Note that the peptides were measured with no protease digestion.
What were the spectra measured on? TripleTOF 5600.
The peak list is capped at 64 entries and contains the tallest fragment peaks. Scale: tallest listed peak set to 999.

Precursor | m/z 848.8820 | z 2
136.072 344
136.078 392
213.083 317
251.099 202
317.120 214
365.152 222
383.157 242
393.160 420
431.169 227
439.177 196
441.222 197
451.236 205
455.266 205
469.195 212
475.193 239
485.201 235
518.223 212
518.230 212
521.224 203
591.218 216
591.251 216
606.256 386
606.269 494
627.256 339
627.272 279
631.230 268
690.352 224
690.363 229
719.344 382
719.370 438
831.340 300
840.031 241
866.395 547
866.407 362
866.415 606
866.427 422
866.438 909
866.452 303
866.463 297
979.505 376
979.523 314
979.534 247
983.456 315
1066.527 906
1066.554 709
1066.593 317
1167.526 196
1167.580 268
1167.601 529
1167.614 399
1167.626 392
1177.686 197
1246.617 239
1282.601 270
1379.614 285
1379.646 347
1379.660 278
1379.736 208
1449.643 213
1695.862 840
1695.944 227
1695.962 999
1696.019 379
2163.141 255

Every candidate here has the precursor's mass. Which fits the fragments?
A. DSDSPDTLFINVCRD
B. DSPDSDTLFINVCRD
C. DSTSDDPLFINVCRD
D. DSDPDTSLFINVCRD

D, i.e. DSDPDTSLFINVCRD.

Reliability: 0.99
Explained peaks: 393.160 [y3], 475.193 [y4-17], 606.269 [y5], 631.230 [b6], 690.352 [y12(2+)], 719.344 [y6], 831.340 [b8], 866.415 [y7], 979.505 [y8], 1066.527 [y9], 1167.580 [y10], 1282.601 [y11], 1379.660 [y12]